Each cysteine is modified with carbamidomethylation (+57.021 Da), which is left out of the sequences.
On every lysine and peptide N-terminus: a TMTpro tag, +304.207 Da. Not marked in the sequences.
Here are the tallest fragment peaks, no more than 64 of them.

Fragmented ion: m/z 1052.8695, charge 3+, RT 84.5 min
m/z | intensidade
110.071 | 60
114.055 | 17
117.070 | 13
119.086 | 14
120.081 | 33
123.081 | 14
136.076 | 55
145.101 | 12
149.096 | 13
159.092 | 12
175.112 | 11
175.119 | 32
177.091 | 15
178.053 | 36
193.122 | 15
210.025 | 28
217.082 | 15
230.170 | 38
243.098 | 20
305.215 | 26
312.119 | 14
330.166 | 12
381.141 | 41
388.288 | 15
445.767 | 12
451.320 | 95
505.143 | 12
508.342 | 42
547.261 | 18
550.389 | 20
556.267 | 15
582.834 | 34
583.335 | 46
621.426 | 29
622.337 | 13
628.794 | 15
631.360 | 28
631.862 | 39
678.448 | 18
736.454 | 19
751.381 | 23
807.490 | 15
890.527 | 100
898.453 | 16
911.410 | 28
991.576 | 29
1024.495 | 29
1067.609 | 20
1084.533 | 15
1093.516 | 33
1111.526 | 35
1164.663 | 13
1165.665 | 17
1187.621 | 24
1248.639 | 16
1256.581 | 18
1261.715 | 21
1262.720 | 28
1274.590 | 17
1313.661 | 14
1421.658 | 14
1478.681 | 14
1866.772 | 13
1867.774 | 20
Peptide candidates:
1. STEECLSYFGVSETTGLTPDQVK (99%)
Modifications: only the fixed ones | Elemental formula: C125[13C]14H220N28[15N]4O48S | Monoisotopic mass: 3155.5830 Da | Precursor error: +1.2 ppm | Matched intensity: 44% | Protein: Sarcoplasmic/endoplasmic reticulum calcium ATPase 1 (Atp2a1, Q8R429) | Position in protein: 8-30 | Taxon: Mus musculus | Precursor neutral mass: 3155.587 Da
Ion assignments: 890.527: y5 | 451.320: y1 | 136.076: immonium Y | 631.862: y9++ | 1111.526: b7 | 120.081: immonium F | 1093.516: b7-H2O | 991.576: y6 | 1024.495: b6 | 1262.720: y9 | 911.410: b5 | 305.215: tag ion | 751.381: b4 | 550.389: y2 | 1256.581: b8-H2O | 678.448: y3 | 1274.590: b8 | 217.082: SE internal | 1421.658: b9 | 1478.681: b10 | 622.337: b3 | 445.767: y5++

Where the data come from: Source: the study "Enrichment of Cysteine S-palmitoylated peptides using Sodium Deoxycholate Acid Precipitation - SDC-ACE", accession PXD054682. Organisms in this study: Acyrthosiphon pisum and Mus musculus. Conditions of this sample: material: tissue membrane protein fraction (pooled TMT mix of six tissues); tmt channels: kidney, heart, brain, liver, brown adipose tissue, white adipose tissue (2 replicates each), tissue mixture; extract: SDC-ACE enriched de-palmitoylated peptides; method: TMTpro labelling, high pH RP fractionation, Orbitrap Exploris 480, HCD; fraction: high pH fraction 04. The proteins were cleaved with trypsin. MS2 fragmentation method: HCD.